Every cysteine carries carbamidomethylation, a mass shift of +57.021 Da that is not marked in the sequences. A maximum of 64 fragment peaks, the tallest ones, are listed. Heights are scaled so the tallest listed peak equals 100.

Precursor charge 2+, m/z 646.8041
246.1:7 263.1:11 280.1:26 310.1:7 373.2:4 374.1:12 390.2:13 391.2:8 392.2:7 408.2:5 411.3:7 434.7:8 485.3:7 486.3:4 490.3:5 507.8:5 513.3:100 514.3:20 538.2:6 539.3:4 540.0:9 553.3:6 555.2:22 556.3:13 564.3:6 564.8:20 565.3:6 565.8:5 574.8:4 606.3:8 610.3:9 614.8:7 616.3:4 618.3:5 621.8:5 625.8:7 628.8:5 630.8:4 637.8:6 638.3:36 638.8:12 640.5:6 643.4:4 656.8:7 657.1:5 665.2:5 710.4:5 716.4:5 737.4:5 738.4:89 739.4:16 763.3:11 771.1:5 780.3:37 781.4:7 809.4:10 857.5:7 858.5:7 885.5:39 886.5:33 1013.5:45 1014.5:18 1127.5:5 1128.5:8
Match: LRDQPQFQNM(ox)
Probability correct: 0.99
Modified residues: oxidation on M10
Calculated mass: 1291.5979 Da
Precursor mass error: -3.3 ppm
Share of listed intensity explained: 60%
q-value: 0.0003
Protein: UV excision repair protein RAD23 homolog A (RAD23A, P54725)
Species: Homo sapiens
Order not fixed by the main ion series: L1-Q4
Peak identities:
* 263.1 = y2-NH3
* 280.1 = y2
* 390.2 = y3-H2O
* 408.2 = y3
* 485.3 = a4
* 513.3 = b4
* 514.3 = b4 iso1
* 538.2 = y4-NH3
* 555.2 = y4
* 610.3 = b5
* 637.8 = precursor-H2O++
* 665.2 = y5-H2O
* 710.4 = a6
* 738.4 = b6
* 739.4 = b6 iso1
* 763.3 = y6-NH3
* 780.3 = y6
* 781.4 = y6 iso1
* 857.5 = a7
* 885.5 = b7
* 1013.5 = b8
* 1014.5 = b8 iso1
* 1127.5 = b9

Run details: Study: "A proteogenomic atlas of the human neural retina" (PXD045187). The sample originates from Homo sapiens. Sample details: material: neural retina; clinical group: healthy (no visual impairment). The sample was digested using chymotrypsin. The instrument was timsTOF Pro 2. Fragments were measured at unit resolution, so match them within 0.5 m/z.